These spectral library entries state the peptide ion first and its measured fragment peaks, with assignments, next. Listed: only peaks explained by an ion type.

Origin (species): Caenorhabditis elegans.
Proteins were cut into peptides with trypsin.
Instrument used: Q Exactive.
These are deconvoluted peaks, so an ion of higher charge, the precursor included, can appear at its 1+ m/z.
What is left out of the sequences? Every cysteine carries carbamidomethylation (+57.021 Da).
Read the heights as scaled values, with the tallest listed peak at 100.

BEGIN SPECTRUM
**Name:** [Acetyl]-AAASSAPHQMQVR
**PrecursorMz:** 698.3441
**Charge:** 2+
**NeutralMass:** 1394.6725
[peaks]
159.078 = 3 [internal AS]
175.119 = 4 [y1]
185.092 = 30 [b2]
228.134 = 3 [a3]
256.129 = 33 [b3]
325.151 = 7 [b4-H2O]
343.160 = 6 [b4]
399.705 = 7 [y6²⁺]
412.181 = 4 [b5-H2O]
533.283 = 4 [y4]
570.779 = 3 [y10²⁺]
661.345 = 3 [y5]
878.422 = 4 [y7-NH3]
895.455 = 100 [y7]
966.487 = 3 [y8]
1053.532 = 7 [y9]
1140.557 = 18 [y10]
END SPECTRUM
P(correct): 0.99

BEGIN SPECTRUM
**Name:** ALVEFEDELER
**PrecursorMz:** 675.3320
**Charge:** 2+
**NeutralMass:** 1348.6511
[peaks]
157.134 = 52 [a2]
175.118 = 20 [y1]
185.128 = 80 [b2]
284.196 = 21 [b3]
413.238 = 3 [b4]
546.287 = 7 [y4]
661.317 = 17 [y5]
790.354 = 32 [y6]
937.426 = 87 [y7]
1048.460 = 7 [y8-H2O]
1066.468 = 100 [y8]
1165.534 = 56 [y9]
END SPECTRUM
P(correct): 0.99

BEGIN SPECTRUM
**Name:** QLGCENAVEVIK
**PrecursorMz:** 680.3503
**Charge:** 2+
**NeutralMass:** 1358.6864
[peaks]
147.113 = 100 [y1]
214.155 = 61 [a2]
225.122 = 7 [b2-NH3]
242.150 = 8 [b2]
260.195 = 39 [y2]
299.172 = 23 [b3]
359.264 = 8 [y3]
488.304 = 12 [y4]
658.413 = 15 [y6]
756.304 = 9 [b7-NH3]
772.453 = 38 [y7]
901.483 = 22 [y8]
983.417 = 14 [b9-H2O]
1118.546 = 33 [y10]
END SPECTRUM
P(correct): 0.99

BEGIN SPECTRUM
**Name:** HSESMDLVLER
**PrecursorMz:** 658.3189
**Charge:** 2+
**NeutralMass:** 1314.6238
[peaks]
175.118 = 32 [y1]
225.098 = 44 [b2]
417.245 = 6 [y3]
629.397 = 26 [y5]
875.461 = 9 [y7]
1091.544 = 38 [y9]
1178.566 = 100 [y10]
END SPECTRUM
P(correct): 0.99